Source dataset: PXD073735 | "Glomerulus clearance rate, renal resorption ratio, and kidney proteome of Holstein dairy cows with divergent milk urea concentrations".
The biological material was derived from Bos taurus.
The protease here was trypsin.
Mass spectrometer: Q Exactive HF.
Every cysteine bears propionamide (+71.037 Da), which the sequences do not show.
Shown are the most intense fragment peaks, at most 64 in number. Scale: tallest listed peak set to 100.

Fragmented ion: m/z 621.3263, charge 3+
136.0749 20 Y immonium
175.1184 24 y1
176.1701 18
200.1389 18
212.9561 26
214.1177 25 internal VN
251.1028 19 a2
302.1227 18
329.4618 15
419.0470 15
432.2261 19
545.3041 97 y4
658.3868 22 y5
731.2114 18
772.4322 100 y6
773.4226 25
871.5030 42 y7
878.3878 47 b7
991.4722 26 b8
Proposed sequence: DYKVDQEIVNIIQER
Match probability: 99%
Modified residues: none | Elemental formula: C81H132N22O28 | Precursor error: -0.6 ppm | Share of listed intensity explained: 71% | Cleavages seen: 6 of 14 | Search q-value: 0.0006 | Protein: NADH dehydrogenase [ubiquinone] 1 beta subcomplex subunit 10 (NDUFB10, Q02373) | Location: 95-109 | Measured neutral mass: 1860.957 Da